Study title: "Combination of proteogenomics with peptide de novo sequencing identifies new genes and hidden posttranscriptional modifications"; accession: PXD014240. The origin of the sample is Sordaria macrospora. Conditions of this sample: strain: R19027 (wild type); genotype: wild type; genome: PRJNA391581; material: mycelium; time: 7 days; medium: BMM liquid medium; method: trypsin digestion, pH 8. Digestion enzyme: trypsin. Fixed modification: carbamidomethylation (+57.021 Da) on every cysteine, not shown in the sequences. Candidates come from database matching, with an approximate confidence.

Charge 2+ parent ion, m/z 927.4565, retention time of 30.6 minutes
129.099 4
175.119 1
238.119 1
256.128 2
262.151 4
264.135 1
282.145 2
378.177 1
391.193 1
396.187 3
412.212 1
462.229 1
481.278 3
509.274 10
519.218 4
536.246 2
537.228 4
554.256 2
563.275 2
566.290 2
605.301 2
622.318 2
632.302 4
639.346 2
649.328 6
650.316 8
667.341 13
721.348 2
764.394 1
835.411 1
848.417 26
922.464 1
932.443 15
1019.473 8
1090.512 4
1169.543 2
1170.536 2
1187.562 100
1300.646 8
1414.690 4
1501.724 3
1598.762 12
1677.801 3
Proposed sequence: TGPPSNLPASPNGTTAESR
Estimated probability: 99%
PTMs: none | Monoisotopic mass: 1852.8915 Da | Precursor error: +3.7 ppm | Intensity explained: 90% | Bonds covered: 15 of 18 | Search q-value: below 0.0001 | Taxon: Sordaria macrospora | Neutral mass: 1852.898 Da | Order not fixed by the main ion series: T1-G2, P11-N12, G13-T14
Peaks accounted for: [(175.119, "y1"), (238.119, "b3-H2O"), (256.128, "b3"), (262.151, "y2"), (264.135, "int(PPS-H2O)"), (282.145, "int(PPS)"), (391.193, "y3"), (396.187, "int(PPSN)"), (462.229, "y4"), (509.274, "int(PPSNL)"), (536.246, "b6-H2O"), (537.228, "b6-NH3"), (554.256, "b6"), (563.275, "y5"), (639.346, "a7"), (649.328, "b7-H2O"), (650.316, "b7-NH3"), (667.341, "b7"), (721.348, "y7"), (764.394, "b8"), (848.417, "y17 2+"), (922.464, "b10"), (932.443, "y9"), (1019.473, "y10"), (1090.512, "y11"), (1169.543, "y12-H2O"), (1170.536, "y12-NH3"), (1187.562, "y12"), (1300.646, "y13"), (1414.690, "y14"), (1501.724, "y15"), (1598.762, "y16")]